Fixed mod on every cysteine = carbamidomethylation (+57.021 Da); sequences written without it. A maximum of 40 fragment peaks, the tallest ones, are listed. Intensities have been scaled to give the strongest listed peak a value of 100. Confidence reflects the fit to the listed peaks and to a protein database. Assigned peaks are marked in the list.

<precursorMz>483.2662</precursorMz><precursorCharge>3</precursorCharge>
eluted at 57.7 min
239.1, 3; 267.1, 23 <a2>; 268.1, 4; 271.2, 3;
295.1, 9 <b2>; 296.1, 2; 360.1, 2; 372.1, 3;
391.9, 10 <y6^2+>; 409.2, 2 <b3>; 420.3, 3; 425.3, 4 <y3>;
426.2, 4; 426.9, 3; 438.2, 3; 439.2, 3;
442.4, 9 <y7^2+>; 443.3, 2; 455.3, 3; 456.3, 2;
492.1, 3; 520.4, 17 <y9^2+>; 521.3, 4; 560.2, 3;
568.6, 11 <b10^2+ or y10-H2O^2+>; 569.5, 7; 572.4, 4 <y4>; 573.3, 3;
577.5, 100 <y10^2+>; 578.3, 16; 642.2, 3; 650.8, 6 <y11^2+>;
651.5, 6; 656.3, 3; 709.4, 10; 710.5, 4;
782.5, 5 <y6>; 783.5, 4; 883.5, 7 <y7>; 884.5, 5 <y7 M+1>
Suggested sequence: FFNGVTPLFLHR
Estimated probability: 0.99
Mods: none | Calculated mass: 1446.7772 Da | Precursor mass error: -0.3 ppm | Share of listed intensity explained: 66% | Species: Trypanosoma cruzi | Stretches of unproven order: G4-V5, P7-L8, L10-R12

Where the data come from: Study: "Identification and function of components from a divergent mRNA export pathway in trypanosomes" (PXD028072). The material is from Trypanosoma cruzi Dm28c. Peptides were produced with trypsin as the protease. These spectra were measured on LTQ Orbitrap XL ETD. Fragment m/z values are accurate only to about 0.5.